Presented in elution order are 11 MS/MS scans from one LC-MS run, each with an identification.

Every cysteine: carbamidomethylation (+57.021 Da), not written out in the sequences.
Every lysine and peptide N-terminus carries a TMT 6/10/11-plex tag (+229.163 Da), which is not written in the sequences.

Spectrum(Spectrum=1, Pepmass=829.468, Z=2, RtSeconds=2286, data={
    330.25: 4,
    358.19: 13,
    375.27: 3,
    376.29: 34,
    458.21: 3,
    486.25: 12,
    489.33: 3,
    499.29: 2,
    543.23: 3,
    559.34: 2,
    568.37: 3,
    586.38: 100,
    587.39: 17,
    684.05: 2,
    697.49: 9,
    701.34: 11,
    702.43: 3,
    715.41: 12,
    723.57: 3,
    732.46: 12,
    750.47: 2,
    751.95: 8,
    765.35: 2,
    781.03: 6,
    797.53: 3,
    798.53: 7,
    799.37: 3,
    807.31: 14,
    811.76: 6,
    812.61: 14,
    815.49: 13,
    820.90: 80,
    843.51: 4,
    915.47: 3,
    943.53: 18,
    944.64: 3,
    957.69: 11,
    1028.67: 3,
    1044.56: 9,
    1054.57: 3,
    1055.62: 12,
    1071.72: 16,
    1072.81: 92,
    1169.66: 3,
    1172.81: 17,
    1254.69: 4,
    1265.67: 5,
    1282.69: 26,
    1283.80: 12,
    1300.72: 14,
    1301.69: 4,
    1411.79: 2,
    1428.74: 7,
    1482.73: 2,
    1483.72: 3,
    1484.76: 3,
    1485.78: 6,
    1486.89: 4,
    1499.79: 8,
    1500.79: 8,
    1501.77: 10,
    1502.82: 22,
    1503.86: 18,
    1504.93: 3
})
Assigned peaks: 376.29 [y1 +K], 489.33 [y2 +I], 586.38 [y3 +P], 715.41 [y4 +E], 843.51 [y5 +Q], 957.69 [y6 +N], 1071.72 [y7 +N], 1172.81 [y8 +T], 1300.72 [y9 +Q], 358.19 [b1 +Q], 486.25 [b2 +Q], 701.34 [b4 +TN], 815.49 [b5 +N], 943.53 [b6 +Q], 1072.81 [b7 +E], 1169.66 [b8 +P], 1282.69 [b9 +I], 568.37 [y3-H2O], 697.49 [y4-H2O], 797.53 [b5-H2O], 798.53 [b5-NH3], 1055.62 [b7-NH3], 1265.67 [b9-NH3], 330.25 [a1], 458.21 [a2], 559.34 [a3], 915.47 [a6], 1044.56 [a7], 1254.69 [a9], 820.90 [prec-H2O++], 702.43 [b4 13C], 799.37 [b5-NH3 13C], 944.64 [b6 13C], 1283.80 [b9 13C], 1301.69 [y9 13C]
Candidates: {"QQTNNQEPIK": "high"}

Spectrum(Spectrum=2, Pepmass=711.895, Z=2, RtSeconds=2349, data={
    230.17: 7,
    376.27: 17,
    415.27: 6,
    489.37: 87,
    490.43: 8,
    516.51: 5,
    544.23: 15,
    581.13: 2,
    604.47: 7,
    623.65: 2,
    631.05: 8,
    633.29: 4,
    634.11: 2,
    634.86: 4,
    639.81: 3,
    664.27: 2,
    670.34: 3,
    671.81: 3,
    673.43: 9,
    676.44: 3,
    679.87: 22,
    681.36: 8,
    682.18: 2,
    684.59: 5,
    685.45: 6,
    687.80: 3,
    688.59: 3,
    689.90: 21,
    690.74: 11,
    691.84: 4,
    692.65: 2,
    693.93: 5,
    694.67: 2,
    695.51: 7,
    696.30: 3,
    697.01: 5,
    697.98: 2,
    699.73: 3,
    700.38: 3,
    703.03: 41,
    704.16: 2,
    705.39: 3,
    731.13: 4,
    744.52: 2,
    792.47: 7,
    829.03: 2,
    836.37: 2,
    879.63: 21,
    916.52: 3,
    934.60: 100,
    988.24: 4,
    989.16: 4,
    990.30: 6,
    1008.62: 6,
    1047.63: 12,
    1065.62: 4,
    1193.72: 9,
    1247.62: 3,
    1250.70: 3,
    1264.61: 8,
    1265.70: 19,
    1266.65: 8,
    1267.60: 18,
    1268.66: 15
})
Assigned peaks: 376.27 [y1 +K], 489.37 [y2 +I], 604.47 [y3 +D], 705.39 [y4 +T], 792.47 [y5 +S], 879.63 [y6 +S], 1008.62 [y7 +E], 415.27 [b2 +GQ], 544.23 [b3 +E], 934.60 [b7], 1047.63 [b8 +I], 700.38 [b5-H2O], 916.52 [b7-H2O], 703.03 [prec-H2O++], 490.43 [y2 13C]
Candidates: {"GQESSTDIK": "high"}

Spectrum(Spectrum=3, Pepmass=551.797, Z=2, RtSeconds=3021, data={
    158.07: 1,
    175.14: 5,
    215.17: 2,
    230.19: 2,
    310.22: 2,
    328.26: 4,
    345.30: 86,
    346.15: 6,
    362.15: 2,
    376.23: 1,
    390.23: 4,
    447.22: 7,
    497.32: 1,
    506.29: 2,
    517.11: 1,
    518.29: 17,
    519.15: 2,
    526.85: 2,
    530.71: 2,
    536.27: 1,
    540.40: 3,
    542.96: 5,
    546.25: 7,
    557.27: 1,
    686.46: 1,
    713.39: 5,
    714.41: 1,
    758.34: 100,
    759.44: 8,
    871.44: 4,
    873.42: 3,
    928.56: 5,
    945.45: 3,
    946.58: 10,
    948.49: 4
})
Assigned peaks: 175.14 [y1 +R], 345.30 [y3 +LG], 713.39 [y7], 390.23 [b1 +C], 447.22 [b2 +G], 546.25 [b3 +V], 758.34 [b5 +PD], 871.44 [b6 +L], 928.56 [b7 +G], 215.17 [y2-NH3], 328.26 [y3-NH3], 540.40 [y5-NH3], 362.15 [a1], 518.29 [a3], 542.96 [prec-H2O++], 714.41 [y7 13C], 759.44 [b5 13C]
Candidates: {"CGVPDLGR": "high"}

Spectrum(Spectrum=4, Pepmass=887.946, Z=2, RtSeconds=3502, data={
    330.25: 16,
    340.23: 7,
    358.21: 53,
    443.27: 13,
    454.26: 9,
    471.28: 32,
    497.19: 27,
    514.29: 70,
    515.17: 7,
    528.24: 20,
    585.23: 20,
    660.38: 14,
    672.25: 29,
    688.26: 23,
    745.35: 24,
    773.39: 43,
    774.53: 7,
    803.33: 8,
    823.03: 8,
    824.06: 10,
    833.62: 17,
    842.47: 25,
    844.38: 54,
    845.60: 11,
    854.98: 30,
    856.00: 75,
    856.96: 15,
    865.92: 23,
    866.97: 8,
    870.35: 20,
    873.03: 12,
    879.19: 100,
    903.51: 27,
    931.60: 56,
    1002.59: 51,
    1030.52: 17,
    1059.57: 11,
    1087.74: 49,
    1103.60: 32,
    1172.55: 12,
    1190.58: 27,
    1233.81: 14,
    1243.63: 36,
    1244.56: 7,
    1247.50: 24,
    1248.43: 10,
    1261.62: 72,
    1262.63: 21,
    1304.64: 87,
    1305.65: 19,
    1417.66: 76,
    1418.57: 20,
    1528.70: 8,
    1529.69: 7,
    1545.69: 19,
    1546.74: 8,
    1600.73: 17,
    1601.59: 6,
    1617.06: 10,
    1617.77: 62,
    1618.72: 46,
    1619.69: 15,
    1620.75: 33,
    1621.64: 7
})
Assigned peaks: 514.29 [y5], 585.23 [y6 +A], 672.25 [y7 +S], 773.39 [y8 +T], 844.38 [y9 +A], 1030.52 [y10 +W], 1247.50 [y12 +CG], 1304.64 [y13 +G], 1417.66 [y14 +L], 358.21 [b1 +Q], 471.28 [b2 +L], 528.24 [b3 +G], 688.26 [b4 +C], 745.35 [b5 +G], 931.60 [b6 +W], 1002.59 [b7 +A], 1103.60 [b8 +T], 1190.58 [b9 +S], 1261.62 [b10 +A], 1529.69 [b13 +PGN], 1600.73 [b14 +A], 497.19 [y5-NH3], 454.26 [b2-NH3], 1172.55 [b9-H2O], 1243.63 [b10-H2O], 330.25 [a1], 443.27 [a2], 660.38 [a4], 903.51 [a6], 879.19 [prec-H2O++], 515.17 [y5 13C], 774.53 [y8 13C], 1248.43 [y12 13C], 1262.63 [b10 13C], 1305.65 [y13 13C], 1418.57 [y14 13C], 1601.59 [b14 13C]
Candidates: {"QLGCGWATSAPGNAR": "high"}

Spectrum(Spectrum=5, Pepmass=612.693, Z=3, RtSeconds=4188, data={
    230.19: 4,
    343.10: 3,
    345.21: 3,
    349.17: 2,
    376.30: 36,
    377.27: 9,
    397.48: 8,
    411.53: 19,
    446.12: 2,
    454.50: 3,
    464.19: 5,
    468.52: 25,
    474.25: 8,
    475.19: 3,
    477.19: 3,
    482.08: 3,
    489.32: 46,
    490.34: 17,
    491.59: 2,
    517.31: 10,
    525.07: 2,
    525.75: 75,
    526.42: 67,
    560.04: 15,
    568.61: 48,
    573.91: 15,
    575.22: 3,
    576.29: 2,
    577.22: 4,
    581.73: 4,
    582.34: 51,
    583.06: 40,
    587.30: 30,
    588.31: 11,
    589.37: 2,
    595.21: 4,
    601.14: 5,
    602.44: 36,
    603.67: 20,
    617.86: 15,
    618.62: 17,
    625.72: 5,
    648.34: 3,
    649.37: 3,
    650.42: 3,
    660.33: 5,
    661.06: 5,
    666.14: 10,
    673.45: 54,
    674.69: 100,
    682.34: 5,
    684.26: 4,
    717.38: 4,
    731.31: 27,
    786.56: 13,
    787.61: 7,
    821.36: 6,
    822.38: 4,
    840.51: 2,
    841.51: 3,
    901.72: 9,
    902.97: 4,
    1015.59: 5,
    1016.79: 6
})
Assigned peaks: 376.30 [y1 +K], 489.32 [y2 +L], 602.44 [y3 +L], 673.45 [y4 +A], 786.56 [y5 +I], 901.72 [y6 +D], 1015.59 [y7 +N], 345.21 [b1 +D], 474.25 [b2 +E], 587.30 [b3 +I], 684.26 [b4 +P], 821.36 [b5 +H], 468.52 [b6++ +N], 525.75 [b7++ +D], 582.34 [b8++ +I], 617.86 [b9++ +A], 674.69 [b10++ +L], 731.31 [b11++ +L], 377.27 [y1 13C], 475.19 [b2 13C], 490.34 [y2 13C], 588.31 [b3 13C], 787.61 [y5 13C]
Candidates: {"DEIPHNDIALLK": "high"}

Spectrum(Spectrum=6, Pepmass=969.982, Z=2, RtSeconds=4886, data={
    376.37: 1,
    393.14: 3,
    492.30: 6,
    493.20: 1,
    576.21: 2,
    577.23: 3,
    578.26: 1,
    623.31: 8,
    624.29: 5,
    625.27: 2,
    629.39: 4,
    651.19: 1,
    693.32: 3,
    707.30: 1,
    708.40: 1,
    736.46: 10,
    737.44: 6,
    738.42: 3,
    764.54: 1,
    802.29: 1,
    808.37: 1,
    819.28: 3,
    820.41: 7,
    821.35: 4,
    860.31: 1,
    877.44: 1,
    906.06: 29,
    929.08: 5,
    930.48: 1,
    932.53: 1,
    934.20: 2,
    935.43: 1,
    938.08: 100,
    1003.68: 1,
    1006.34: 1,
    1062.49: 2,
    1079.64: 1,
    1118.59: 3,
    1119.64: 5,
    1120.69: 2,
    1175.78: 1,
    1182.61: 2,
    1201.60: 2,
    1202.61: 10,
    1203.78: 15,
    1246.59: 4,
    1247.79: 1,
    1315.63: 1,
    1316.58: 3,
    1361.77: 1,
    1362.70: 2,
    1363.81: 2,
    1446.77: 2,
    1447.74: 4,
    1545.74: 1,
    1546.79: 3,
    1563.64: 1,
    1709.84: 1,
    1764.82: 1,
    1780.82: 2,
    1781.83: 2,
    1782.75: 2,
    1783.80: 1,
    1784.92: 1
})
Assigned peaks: 693.32 [y4], 1447.74 [y10], 492.30 [b2 +DM(+15.99)], 1246.59 [b8], 493.20 [b2 13C]
Candidates: {"DM(+15.99)YSFLEDM(+15.99)GLK": "fairly high"}

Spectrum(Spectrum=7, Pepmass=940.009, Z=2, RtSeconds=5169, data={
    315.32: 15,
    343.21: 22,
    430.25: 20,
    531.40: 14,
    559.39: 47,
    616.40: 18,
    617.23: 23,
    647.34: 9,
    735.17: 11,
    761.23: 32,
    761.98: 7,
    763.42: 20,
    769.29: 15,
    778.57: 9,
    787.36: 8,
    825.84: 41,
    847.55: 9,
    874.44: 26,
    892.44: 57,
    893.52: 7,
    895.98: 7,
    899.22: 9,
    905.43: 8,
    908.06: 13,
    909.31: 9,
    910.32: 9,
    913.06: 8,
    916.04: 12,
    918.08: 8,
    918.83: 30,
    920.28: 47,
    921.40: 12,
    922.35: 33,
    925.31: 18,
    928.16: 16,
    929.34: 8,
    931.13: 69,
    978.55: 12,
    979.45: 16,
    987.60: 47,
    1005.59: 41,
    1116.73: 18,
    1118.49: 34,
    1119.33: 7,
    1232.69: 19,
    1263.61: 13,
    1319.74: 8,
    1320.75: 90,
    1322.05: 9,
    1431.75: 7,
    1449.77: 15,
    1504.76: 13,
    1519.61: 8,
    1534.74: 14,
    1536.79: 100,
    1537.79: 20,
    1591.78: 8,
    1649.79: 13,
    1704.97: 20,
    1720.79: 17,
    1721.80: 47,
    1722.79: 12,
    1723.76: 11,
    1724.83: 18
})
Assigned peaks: 647.34 [y6], 761.23 [y7 +N], 987.60 [y9 +LL], 1116.73 [y10 +E], 1263.61 [y11 +F], 1320.75 [y12 +G], 1449.77 [y13 +E], 1536.79 [y14 +S], 343.21 [b1 +I], 430.25 [b2 +S], 559.39 [b3 +E], 616.40 [b4 +G], 763.42 [b5 +F], 892.44 [b6 +E], 1005.59 [b7 +L], 1232.69 [b9 +LN], 1319.74 [b10 +S], 1504.76 [b12 +GQ], 1591.78 [b13 +S], 1704.97 [b14 +I], 1431.75 [y13-H2O], 315.32 [a1], 531.40 [a3], 874.44 [y8 or b6-H2O], 931.13 [prec-H2O++], 893.52 [b6 13C], 1537.79 [y14 13C]
Candidates: {"ISEGFELLNSGQSIR": "high"}

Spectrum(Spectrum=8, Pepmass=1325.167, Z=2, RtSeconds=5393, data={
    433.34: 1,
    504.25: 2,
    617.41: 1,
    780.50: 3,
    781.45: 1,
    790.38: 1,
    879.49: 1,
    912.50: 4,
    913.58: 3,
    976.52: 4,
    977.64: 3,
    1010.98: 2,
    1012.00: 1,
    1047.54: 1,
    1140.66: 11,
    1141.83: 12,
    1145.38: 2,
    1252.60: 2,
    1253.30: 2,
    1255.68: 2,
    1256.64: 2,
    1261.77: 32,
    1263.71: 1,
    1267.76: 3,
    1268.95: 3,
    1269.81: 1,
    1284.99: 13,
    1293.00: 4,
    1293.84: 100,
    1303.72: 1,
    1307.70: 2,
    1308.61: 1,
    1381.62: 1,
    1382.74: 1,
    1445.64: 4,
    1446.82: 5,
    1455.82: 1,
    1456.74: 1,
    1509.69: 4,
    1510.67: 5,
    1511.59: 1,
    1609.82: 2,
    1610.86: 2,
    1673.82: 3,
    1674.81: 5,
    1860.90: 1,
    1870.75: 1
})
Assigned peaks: 433.34 [y2 +GK], 504.25 [y3 +A], 617.41 [y4 +I], 780.50 [y5 +Y], 1140.66 [y9], 1673.82 [y14], 790.38 [b5], 976.52 [b7 +AD], 1047.54 [b8 +A], 1509.69 [b12], 781.45 [y5 13C], 977.64 [b7 13C]
Candidates: {"IM(+15.99)NGEADAM(+15.99)SLDGGFVYIAGK": "fairly high"}

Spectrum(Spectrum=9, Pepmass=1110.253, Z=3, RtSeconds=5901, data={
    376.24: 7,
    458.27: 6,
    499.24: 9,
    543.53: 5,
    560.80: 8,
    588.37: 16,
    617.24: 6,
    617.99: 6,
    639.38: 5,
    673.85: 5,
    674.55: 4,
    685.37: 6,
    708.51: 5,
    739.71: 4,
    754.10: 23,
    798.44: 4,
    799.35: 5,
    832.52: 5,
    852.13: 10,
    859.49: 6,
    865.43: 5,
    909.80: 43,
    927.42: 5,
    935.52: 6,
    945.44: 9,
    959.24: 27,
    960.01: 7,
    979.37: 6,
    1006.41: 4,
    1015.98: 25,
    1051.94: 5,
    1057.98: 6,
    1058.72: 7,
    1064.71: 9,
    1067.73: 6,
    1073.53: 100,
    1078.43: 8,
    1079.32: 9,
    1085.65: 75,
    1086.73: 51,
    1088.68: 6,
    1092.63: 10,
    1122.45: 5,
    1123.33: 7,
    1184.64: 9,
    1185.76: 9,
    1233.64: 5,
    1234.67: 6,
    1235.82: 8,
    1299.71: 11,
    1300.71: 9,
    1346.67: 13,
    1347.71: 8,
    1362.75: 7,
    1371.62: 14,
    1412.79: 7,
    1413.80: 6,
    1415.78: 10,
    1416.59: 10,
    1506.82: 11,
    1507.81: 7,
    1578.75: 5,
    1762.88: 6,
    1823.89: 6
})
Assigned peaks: 376.24 [y1 +K], 588.37 [y3 +PD], 859.49 [y6 +GTL], 1085.65 [y8 +PE], 543.53 [y8++], 1184.64 [y9 +V], 1299.71 [y10 +D], 1412.79 [y11 +L], 1415.78 [y24++], 499.24 [b3 +GPD], 685.37 [b5 +GE], 798.44 [b6 +L], 935.52 [b7 +H], 560.80 [b9++ +AN], 1233.64 [b10 +L], 617.24 [b10++], 1346.67 [b11 +L], 673.85 [b11++], 1506.82 [b12 +C], 754.10 [b12++], 852.13 [b14++ +PV], 909.80 [b15++ +D], 959.24 [b16++ +V], 1015.98 [b17++ +L], 1073.53 [b18++ +D], 1235.82 [b21++ +VPE], 1371.62 [b24++ +GTL], 1092.63 [a9], 1086.73 [y8 13C], 1300.71 [y10 13C], 1347.71 [b11 13C], 1413.80 [y11 13C], 1507.81 [b12 13C]
Candidates: {"GPDGELHANLLCPVDVLDVPEGTLPDK": "high"}

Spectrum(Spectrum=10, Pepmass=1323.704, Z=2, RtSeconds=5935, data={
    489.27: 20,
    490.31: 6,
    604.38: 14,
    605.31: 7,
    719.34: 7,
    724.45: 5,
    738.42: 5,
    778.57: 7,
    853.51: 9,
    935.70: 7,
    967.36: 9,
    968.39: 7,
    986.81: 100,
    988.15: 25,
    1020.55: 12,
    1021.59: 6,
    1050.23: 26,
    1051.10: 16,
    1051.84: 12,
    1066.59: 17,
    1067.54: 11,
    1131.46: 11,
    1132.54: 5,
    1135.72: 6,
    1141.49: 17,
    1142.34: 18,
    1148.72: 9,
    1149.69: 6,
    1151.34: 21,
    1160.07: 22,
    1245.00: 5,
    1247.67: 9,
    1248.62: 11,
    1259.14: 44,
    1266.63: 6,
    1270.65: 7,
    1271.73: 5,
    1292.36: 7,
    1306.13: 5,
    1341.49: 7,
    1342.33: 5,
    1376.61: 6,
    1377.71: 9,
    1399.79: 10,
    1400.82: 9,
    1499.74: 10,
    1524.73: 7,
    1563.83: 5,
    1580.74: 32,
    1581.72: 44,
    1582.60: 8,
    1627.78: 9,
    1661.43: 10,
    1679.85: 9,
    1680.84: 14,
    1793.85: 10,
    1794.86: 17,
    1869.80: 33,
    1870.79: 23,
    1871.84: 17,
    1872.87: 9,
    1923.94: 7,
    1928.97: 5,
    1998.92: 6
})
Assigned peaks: 489.27 [y2 +LK], 604.38 [y3 +D], 719.34 [y4 +D], 1020.55 [y7 +TAE], 1148.72 [y8 +Q], 1247.67 [y9 +V], 1376.61 [y10 +E], 1580.74 [y12 +GF], 1679.85 [y13 +V], 1793.85 [y14 +N], 1160.07 [y19++], 724.45 [b5], 853.51 [b6 +E], 1066.59 [b8 +NV], 1270.65 [b10 +GF], 1399.79 [b11 +E], 1563.83 [y12-NH3], 490.31 [y2 13C], 605.31 [y3 13C], 1021.59 [y7 13C], 1067.54 [b8 13C], 1149.69 [y8 13C], 1271.73 [b10 13C], 1400.82 [b11 13C]
Candidates: {"VPANLENVGFEVQTAEDDLK": "high"}

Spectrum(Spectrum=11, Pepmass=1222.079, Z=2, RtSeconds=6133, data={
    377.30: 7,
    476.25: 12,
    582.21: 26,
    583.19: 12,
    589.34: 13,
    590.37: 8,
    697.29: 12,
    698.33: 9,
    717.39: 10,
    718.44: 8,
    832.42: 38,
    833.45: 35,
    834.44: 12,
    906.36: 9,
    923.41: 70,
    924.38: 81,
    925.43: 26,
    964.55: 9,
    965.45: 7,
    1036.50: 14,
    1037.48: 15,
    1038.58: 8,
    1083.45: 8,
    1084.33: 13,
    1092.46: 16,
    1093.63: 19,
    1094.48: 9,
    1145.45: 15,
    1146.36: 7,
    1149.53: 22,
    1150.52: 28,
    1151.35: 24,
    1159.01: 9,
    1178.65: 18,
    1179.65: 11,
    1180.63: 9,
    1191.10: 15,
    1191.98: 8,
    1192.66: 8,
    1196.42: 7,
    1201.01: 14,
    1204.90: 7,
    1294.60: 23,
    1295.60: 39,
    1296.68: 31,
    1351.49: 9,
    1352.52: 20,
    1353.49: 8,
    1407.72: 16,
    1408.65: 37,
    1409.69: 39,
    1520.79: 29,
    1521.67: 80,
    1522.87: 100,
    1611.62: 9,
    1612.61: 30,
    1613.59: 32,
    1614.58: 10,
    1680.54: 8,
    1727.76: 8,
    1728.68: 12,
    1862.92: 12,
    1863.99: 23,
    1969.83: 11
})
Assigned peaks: 582.21 [y4], 697.29 [y5 +D], 923.41 [y7 +PE], 1036.50 [y8 +I], 1149.53 [y9 +I], 1351.49 [y11 +SD], 1611.62 [y13 +ME], 377.30 [b1 +F], 476.25 [b2 +V], 589.34 [b3 +L], 717.39 [b4 +Q], 832.42 [b5 +D], 1092.46 [b7 +ME], 1294.60 [b9 +SD], 1407.72 [b10 +I], 1520.79 [b11 +I], 906.36 [y7-NH3], 583.19 [y4 13C]
Candidates: {"FVLQDMESDIIPEDYDER": "high"}

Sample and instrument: Taxon: Homo sapiens. BALF supernatant filtered, concentrated, albumin/IgG depleted, acetone precipitated, FASP trypsin digestion, TMT 10-plex labelling, pooled, C18 StageTip high-pH fractionation (10 fractions); nanoLC C18, Orbitrap Fusion Lumos, positive DDA SPS-MS3. Recorded for this sample: material: bronchoalveolar lavage fluid supernatant; mixed groups: active TB pretreatment and end of treatment in one TMT set; extract: albumin and IgG depleted, C18 StageTip fractionated peptides; fraction: fraction 3. The protein sample was treated with trypsin for digestion. Spectra were recorded on Orbitrap Fusion Lumos using CID fragmentation. Fragments were measured at unit resolution, so match them within 0.5 m/z.